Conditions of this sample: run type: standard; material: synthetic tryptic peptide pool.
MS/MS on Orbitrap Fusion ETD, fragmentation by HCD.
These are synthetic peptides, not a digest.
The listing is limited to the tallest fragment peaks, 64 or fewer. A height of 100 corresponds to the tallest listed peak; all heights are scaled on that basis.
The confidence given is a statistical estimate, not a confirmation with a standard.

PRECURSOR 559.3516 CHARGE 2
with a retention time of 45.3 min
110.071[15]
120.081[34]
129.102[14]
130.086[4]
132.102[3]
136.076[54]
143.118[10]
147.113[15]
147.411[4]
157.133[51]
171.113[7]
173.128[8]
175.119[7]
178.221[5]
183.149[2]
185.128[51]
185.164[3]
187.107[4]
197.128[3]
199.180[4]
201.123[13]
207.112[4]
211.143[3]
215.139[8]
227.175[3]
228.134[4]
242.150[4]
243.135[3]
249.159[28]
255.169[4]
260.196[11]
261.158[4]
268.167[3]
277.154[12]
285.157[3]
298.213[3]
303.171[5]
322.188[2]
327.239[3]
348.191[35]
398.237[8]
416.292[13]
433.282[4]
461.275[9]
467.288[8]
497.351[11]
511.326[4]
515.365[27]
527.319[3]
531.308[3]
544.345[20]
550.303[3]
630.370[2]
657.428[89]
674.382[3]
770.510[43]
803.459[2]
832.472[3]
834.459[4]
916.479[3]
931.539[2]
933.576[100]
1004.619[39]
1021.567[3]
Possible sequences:
- IAYILQGVLK | 99%
Chemical formula: C54H92N12O13; Calculated monoisotopic mass: 1116.6907 Da; Precursor mass error: -1.8 ppm; Share of listed intensity explained: 71%; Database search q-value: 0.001; Neutral mass: 1116.689 Da; Order taken from the database: Q6-V8
Identified fragments: {"y1-H2O": 129.10, "y1-NH3": 130.09, "imm Y": 136.08, "y1": 147.11, "a2": 157.13, "b2": 185.13, "internal IL-CO": 199.18, "internal IL": 227.18, "internal LQ": 242.15, "internal YI-CO": 249.16, "y2": 260.20, "internal YI": 277.15, "internal QGV": 285.16, "b3": 348.19, "internal LQGV": 398.24, "a4": 433.28, "b4": 461.28, "y8 2+": 467.29, "y5-NH3": 527.32, "y5": 544.35, "y6": 657.43, "y7": 770.51, "y8": 933.58, "y9": 1004.62}